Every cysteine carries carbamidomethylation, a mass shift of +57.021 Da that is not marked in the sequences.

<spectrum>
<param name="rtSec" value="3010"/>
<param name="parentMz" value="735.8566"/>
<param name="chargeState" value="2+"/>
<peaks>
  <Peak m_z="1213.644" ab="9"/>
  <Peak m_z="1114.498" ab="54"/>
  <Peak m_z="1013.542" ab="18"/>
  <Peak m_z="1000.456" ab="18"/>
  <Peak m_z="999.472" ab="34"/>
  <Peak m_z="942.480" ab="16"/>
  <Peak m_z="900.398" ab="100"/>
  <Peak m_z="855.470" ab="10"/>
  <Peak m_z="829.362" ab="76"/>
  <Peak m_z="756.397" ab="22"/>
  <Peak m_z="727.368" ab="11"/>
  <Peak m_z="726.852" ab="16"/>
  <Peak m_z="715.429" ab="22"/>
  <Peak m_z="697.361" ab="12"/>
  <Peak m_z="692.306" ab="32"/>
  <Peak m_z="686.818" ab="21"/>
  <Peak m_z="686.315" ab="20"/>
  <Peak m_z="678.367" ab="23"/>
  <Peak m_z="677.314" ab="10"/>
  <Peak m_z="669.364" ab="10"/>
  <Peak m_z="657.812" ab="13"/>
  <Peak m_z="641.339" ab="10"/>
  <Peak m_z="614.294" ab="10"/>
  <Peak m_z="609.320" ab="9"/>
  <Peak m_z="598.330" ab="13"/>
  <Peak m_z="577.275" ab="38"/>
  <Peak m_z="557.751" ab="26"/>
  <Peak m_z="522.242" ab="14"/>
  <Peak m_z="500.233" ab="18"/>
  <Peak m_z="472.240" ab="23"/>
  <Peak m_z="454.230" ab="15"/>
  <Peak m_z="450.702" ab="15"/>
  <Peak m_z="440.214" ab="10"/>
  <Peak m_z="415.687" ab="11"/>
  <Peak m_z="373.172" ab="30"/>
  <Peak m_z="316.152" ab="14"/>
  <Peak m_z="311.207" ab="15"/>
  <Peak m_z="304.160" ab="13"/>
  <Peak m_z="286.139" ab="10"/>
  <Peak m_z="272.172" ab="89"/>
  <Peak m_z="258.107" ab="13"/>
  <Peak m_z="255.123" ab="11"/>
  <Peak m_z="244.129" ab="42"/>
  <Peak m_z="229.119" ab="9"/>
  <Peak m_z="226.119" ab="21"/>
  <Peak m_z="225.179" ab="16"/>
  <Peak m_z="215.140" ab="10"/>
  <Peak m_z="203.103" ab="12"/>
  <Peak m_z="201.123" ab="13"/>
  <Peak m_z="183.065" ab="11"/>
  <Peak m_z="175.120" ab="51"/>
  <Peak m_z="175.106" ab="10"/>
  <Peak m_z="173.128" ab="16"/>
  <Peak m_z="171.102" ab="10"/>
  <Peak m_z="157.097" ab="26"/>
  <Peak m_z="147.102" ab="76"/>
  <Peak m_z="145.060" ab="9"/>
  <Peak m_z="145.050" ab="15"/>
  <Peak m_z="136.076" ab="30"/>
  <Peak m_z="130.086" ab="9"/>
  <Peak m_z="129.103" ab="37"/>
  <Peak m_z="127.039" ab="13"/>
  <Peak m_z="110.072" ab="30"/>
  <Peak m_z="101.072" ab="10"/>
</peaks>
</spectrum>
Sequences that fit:
#1 VGSLDVAHDCLER [high, 99%]
Mods: only the fixed ones; Chemical formula: C60H99N19O22S; Calculated mass: 1469.6933 Da; Intensity explained: 59%; Cleavages seen: 11 of 12; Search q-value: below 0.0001; Taxon: Chlamydomonas reinhardtii
Identified fragments: imm. H 110.07 | a2 129.10 | int. GS 145.06 | b2 157.10 | int. SL-CO 173.13 | y1 175.12 | int. SL 201.12 | b3-H2O 226.12 | int. LD 229.12 | b3 244.13 | int. DVA 286.14 | y2 304.16 | int. SLD 316.15 | int. GSLD 373.17 | y7++ 450.70 | b5-H2O 454.23 | b5 472.24 | y8++ 500.23 | y9++ 557.75 | y4 577.28 | y10++ 614.29 | y11++ 657.81 | y12-H2O++ 677.31 | y12++ 686.32 | y12++ 13C 686.82 | y5 692.31 | precursor-H2O++ 726.85 | y6 829.36 | y7 900.40 | y8 999.47 | y9 1114.50

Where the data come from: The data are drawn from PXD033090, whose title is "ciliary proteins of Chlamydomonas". The sample was prepared from Chlamydomonas reinhardtii. Conditions of this sample: strain: 21gr (CC-1690, mt+); genotype: wild type; material: cilia. The enzyme used for digestion was trypsin. Instrument = Q Exactive HF; fragmentation = HCD.